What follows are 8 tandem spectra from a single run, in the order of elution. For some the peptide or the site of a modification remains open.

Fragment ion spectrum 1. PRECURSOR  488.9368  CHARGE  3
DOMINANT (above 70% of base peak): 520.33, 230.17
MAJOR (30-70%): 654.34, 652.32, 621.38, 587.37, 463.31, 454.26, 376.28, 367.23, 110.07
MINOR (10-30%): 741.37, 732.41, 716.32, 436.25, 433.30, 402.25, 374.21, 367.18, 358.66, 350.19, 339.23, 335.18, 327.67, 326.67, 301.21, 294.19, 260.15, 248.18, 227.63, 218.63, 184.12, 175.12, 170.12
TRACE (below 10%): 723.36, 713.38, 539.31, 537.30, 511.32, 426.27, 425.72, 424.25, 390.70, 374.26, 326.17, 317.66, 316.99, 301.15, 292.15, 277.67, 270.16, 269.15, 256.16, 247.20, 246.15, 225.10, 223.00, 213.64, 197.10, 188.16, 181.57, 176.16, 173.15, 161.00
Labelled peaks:
ion	m/z
imm(H)	110.07
intact tag	230.17
b3^2	270.16
y4^2	294.19
b1	301.21
b4^2	327.67
a2	374.26
y1	376.28
b2	402.25
y2	433.30
a3	511.32
b3	539.31
y4	587.37
b4	654.34
a5	713.38
b5-H2O	723.36
b5	741.37
Peptide call: (tmt)-ATHDSHPGGK(tmt) (confident, 99%)
PTMs: a TMT 6/10/11-plex tag on the N-terminus and a TMT 6/10/11-plex tag on K10 | Explained intensity: 38% | Organism: Mus musculus | Order not shown by the fragments: P7-G8

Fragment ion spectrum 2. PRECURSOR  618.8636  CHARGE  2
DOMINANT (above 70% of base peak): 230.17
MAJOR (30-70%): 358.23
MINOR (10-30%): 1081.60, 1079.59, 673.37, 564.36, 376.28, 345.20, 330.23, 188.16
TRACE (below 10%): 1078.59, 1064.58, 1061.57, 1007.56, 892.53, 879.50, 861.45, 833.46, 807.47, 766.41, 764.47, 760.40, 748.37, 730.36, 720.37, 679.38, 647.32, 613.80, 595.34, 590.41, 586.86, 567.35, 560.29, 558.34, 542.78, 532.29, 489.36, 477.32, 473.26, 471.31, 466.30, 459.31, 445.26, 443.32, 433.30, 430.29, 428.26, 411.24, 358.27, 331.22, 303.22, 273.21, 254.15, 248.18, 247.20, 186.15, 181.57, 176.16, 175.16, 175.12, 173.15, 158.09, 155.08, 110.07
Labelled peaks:
ion	m/z
intact tag	230.17
a1	330.23
b1	358.23
y1-H2O	358.27
y1	376.28
a2	443.32
y2-H2O	459.31
b2	471.31
y2	477.32
b3	558.34
y3	564.36
b4	673.37
y4	679.38
b5	760.40
y5	766.41
a6	833.46
b6	861.45
y6	879.50
Peptide call: (tmt)-QISDSTK(tmt) (possible, 50%); or (tmt)-QLSDSTK(tmt) (possible, 50%)
The I/L forms fit the peaks equally well.

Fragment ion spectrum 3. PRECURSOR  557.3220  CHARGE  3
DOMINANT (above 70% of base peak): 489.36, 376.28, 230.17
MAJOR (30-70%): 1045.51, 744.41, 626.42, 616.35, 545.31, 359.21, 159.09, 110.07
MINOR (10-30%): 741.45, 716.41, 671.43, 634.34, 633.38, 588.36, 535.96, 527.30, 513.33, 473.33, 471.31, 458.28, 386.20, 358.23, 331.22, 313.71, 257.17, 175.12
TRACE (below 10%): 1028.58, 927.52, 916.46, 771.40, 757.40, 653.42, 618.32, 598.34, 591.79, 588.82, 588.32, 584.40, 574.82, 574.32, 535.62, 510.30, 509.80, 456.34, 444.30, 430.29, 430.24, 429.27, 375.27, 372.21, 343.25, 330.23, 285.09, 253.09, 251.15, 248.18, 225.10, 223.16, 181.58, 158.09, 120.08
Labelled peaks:
ion	m/z
imm(H)	110.07
intact tag	230.17
y2^2	257.17
a1	330.23
b1	358.23
y1	376.28
b2	471.31
y2	513.33
b3	584.40
b4-H2O	653.42
b4	671.43
y4	757.40
b7	1028.58
Peptide call: (tmt)-QLISLEDEHK(tmt) (confident, 99%)
PTMs: a TMT 6/10/11-plex tag on the N-terminus and a TMT 6/10/11-plex tag on K10 | Explained intensity: 32% | Organism: Mus musculus | Order not shown by the fragments: L5-E6
Another precursor seems to contribute: (tmt)-EVSAQWDHLK(tmt), charge 3, m/z 557.65; its peaks: b2 458.28, y2 489.36, b3 545.31, b4 616.35, y3 626.42, y4 741.45, b5 744.41, y5 927.52, b7 1045.51

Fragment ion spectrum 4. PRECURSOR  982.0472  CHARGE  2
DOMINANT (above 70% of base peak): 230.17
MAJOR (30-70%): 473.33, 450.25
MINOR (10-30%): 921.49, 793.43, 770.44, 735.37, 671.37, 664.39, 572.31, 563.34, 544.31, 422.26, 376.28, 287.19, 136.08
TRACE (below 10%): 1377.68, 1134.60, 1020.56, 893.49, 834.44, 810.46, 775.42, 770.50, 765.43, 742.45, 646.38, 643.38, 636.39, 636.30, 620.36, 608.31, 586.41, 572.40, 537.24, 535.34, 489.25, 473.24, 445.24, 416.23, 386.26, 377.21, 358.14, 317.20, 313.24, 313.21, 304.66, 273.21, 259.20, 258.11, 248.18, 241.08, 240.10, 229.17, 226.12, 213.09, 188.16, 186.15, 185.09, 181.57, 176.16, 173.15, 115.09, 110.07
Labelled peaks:
ion	m/z
imm(Y)	136.08
intact tag	230.17
internal EQ-H2O	240.10
internal EQ	258.11
a1	259.20
b1	287.19
internal NQD	358.14
y1	376.28
a2	422.26
b2	450.25
y2	473.33
a3	535.34
b3	563.34
y3	586.41
a4	636.39
b4-H2O	646.38
b4	664.39
a5	765.43
b5-H2O	775.42
b5	793.43
a6	893.49
b6	921.49
b7	1020.56
b8	1134.60
b10	1377.68
Peptide call: (tmt)-GYLTEQVNQDLPK(tmt) (confident, 99%)
PTMs: a TMT 6/10/11-plex tag on the N-terminus and a TMT 6/10/11-plex tag on K13 | Explained intensity: 62% | Organism: Mus musculus | Order not shown by the fragments: Q9-D10
Another precursor seems to contribute: (tmt)-M(ox)C(cam)VVVYPQEGNSGAEETTDDLEEQHK(tmt)PIFK(tmt)PTPVK(tmt), charge 5, m/z 981.91; its peaks: b2 537.24, y3 572.40, b3 636.30, b4 735.37, y5 770.50, b5 834.44

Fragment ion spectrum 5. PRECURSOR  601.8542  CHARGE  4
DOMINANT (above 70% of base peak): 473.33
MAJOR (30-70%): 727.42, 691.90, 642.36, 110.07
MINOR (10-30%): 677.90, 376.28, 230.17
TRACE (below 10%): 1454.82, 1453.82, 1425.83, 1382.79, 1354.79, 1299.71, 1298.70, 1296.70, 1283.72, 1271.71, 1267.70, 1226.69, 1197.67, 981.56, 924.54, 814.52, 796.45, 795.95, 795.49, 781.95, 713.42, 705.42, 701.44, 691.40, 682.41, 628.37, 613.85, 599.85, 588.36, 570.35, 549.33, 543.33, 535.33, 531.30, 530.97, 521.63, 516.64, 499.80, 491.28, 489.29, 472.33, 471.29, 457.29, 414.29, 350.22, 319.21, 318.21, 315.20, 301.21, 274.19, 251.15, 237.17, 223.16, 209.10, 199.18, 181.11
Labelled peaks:
ion	m/z
imm(H)	110.07
internal AH-CO	181.11
internal AH	209.10
internal HI-CO	223.16
intact tag	230.17
y2^2	237.17
internal HI	251.15
b1	301.21
b4^2	350.22
y1	376.28
b2	414.29
b6^2	471.29
y2	473.33
b7-NH3^2	491.28
b7^2	499.80
b13^3	530.97
b13^3 13C	531.30
b3	543.33
b8^2	549.33
y3-H2O	570.35
y3	588.36
b9^2	613.85
b10^2	642.36
b4-NH3	682.41
b11^2	691.90
y4	701.44
b12^2	727.42
b5-NH3	795.49
b13^2	795.95
b13^2 13C	796.45
y5	814.52
b6-NH3	924.54
b7-NH3	981.56
b9	1226.69
b10	1283.72
a11	1354.79
b11	1382.79
a12	1425.83
b12	1453.82
b12 13C	1454.82
Peptide call: (tmt)-ALERLEGVEGVAHIIDPK(tmt) (confident, 99%)
PTMs: a TMT 6/10/11-plex tag on the N-terminus and a TMT 6/10/11-plex tag on K18 | Explained intensity: 86% | Organism: Mus musculus | Order not shown by the fragments: L5-E6

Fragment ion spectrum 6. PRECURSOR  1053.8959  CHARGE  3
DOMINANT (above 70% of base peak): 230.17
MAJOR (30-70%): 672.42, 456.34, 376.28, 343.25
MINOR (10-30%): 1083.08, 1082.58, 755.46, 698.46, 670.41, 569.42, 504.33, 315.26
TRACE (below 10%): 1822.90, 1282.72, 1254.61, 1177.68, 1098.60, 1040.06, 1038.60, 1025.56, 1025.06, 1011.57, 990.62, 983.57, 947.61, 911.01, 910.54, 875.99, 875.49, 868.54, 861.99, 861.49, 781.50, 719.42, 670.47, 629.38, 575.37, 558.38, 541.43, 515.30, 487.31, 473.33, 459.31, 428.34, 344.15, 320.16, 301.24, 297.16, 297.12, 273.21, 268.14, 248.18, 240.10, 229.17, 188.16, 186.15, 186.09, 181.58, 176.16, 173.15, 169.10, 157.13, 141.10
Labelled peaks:
ion	m/z
internal PA-CO	141.10
internal PA	169.10
internal QG	186.09
intact tag	230.17
internal PAQ	297.16
a1	315.26
b1	343.25
internal IDD	344.15
y1	376.28
a2	428.34
b2	456.34
y2-NH3	487.31
y2	504.33
a3	541.43
b3	569.42
y3	575.37
a4	670.47
y4	672.42
b4	698.46
y5-CH4SO	755.46
b5-CH4SO	781.50
y6-CH4SO	868.54
b6-CH4SO	910.54
y7-CH4SO	983.57
b7-CH4SO	1038.60
y8-CH4SO	1098.60
y10-CH4SO	1282.72
Peptide call: (tmt)-LLIEM(ox)EQRLEQGQAIDDLM(ox)PAQK(tmt) (probable, 90%)
PTMs: a TMT 6/10/11-plex tag on the N-terminus, oxidation on M5, oxidation on M19 and a TMT 6/10/11-plex tag on K23 | Explained intensity: 72% | Organism: Mus musculus | Order not shown by the fragments: M5-M19

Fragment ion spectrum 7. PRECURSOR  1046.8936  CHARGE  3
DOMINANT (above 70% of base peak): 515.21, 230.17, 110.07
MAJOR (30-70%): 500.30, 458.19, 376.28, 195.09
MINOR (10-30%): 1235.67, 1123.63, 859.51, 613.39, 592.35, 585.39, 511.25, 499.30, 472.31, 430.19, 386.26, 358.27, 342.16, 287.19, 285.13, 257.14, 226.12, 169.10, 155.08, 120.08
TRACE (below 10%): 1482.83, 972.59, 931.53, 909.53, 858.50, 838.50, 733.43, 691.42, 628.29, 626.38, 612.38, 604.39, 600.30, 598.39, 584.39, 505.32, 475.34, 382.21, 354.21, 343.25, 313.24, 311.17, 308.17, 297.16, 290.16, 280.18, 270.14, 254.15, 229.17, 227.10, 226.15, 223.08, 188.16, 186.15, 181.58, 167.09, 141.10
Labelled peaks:
ion	m/z
imm(H)	110.07
imm(F)	120.08
internal GAP	226.12
intact tag	230.17
internal PGV	254.15
internal PAT	270.14
internal HGI	308.17
internal PGVG	311.17
internal FHG	342.16
y1-H2O	358.27
y1	376.28
internal PGVGA	382.21
a3	430.19
b3	458.19
y2	475.34
b4	515.21
a5	600.30
y3	604.39
internal PGNK(tmt)	626.38
b5	628.29
y4	733.43
y8	1235.67
Peptide call: (ac)-MFHGIPATPGVGAPGNK(tmt)PELYEEVK(tmt) (probable, 90%)
PTMs: acetylation on the N-terminus, a TMT 6/10/11-plex tag on K17 and a TMT 6/10/11-plex tag on K25 | Explained intensity: 52% | Organism: Mus musculus | Order not shown by the fragments: M1-H3, P6-K17, P18-Y21

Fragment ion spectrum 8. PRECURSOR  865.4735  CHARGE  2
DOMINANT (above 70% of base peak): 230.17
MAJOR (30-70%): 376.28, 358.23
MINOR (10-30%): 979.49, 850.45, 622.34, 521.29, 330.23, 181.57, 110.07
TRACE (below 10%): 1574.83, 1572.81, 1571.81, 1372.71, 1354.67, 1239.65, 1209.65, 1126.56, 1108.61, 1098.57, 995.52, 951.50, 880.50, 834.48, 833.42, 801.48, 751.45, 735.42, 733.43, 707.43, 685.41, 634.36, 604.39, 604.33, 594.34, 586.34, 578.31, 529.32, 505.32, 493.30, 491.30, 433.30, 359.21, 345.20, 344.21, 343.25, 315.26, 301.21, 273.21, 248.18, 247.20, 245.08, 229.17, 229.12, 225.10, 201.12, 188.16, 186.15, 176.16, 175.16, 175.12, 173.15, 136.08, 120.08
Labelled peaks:
ion	m/z
imm(F)	120.08
imm(Y)	136.08
internal LD-CO	201.12
internal LD	229.12
intact tag	230.17
internal DE	245.08
a1	330.23
b1	358.23
y1	376.28
y2	491.30
a2	493.30
b2	521.29
a3	594.34
b3-H2O	604.33
y3	604.39
b3	622.34
a4	707.43
b4	735.42
y4	751.45
b5-NH3	833.42
b5	850.45
y5	880.50
a6	951.50
b6	979.49
y6	995.52
a7	1098.57
y7	1108.61
b7	1126.56
y8	1209.65
b8	1239.65
b9	1354.67
y9	1372.71
Peptide call: (tmt)-QYTLDEFLDK(tmt) (confident, 99%)
PTMs: a TMT 6/10/11-plex tag on the N-terminus and a TMT 6/10/11-plex tag on K10 | Explained intensity: 73% | Organism: Mus musculus | Order not shown by the fragments: none

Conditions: Species: Mus musculus. Sample details: strain: C57BL/6J background; material: hippocampus; time: postnatal day 20; extract: total proteome (phospho-enrichment flow-through), high-pH reversed-phase fraction; tmt mix: 5 control and 5 Ndr1/2 double knockout hippocampi; fraction: high-pH fraction 4. Digestion of the proteins employed trypsin. Fragment spectra were generated by HCD and measured on Orbitrap Eclipse.